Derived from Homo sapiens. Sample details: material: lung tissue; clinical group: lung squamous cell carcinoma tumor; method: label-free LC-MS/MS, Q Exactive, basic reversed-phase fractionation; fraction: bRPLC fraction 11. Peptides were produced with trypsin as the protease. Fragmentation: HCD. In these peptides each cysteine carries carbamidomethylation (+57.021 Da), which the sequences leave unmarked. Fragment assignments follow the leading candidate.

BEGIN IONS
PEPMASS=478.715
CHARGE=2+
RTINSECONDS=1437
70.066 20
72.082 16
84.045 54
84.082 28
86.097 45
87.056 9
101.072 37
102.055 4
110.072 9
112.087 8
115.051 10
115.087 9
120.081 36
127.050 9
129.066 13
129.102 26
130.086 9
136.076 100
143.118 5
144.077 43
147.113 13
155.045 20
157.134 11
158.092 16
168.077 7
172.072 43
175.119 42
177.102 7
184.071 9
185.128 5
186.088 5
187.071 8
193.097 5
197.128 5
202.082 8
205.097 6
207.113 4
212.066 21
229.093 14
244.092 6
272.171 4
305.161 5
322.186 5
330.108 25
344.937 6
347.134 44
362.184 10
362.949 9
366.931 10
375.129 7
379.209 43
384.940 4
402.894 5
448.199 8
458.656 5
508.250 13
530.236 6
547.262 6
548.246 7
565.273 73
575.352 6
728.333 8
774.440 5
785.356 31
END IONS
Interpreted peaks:
imm. E-H2O: 84.045
imm. Q: 101.072
imm. E: 102.055
imm. R-NH3: 112.087
imm. F: 120.081
imm. Y: 136.076
a1: 144.077
y1-NH3: 158.092
b1: 172.072
y1: 175.119
int GF-CO: 177.102
int GE: 187.071
int GF: 205.097
b2-NH3: 212.066
b2: 229.093
int GEG: 244.092
y2-NH3: 305.161
y2: 322.186
y3-NH3: 362.184
b3-NH3: 375.129
y3: 379.209
y4: 508.250
y5-H2O: 547.262
y5-NH3: 548.246
y5: 565.273
y6: 728.333
y7: 785.356
Assignment: [Carbamyl]-QGYGEGFR - 99%
Intensity explained: 60% | Observed mass: 955.415 Da